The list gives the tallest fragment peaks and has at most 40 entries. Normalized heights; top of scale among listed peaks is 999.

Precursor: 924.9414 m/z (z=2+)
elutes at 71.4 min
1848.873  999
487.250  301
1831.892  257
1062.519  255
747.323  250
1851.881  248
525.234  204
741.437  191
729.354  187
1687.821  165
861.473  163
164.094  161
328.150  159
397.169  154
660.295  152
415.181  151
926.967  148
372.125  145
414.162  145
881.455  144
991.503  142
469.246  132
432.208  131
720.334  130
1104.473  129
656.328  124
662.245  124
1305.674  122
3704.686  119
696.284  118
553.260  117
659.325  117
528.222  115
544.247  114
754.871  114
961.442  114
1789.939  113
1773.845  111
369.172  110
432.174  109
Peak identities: y(4) = 487.25; y(10) = 1062.52; b(3) +TPE = 328.15; b(4) +S = 415.18; b(6) +QL = 656.33; b(4)-18 = 397.17; b(5)-18 = 525.23; p = 1848.87
Candidate peptides:
- TPESQLMAFGSVNPNEK | 90%
Mass error: -2.2 ppm
Bonds covered: 5 of 16
Protein match: Putative glycine dehydrogenase (decarboxylating), mitochondrial (gcv2, Q09785)
Location: 101-117
Species: Schizosaccharomyces pombe
Order not shown by the fragments: T1-E3, Q5-L6, A8-N13, P14-K17

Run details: The material is from Schizosaccharomyces pombe 927. Conditions of this sample: material: mitochondria; extract: anti-cMyc immunoprecipitate. Cleavage enzyme: trypsin. Acquisition instrument: timsTOF Pro.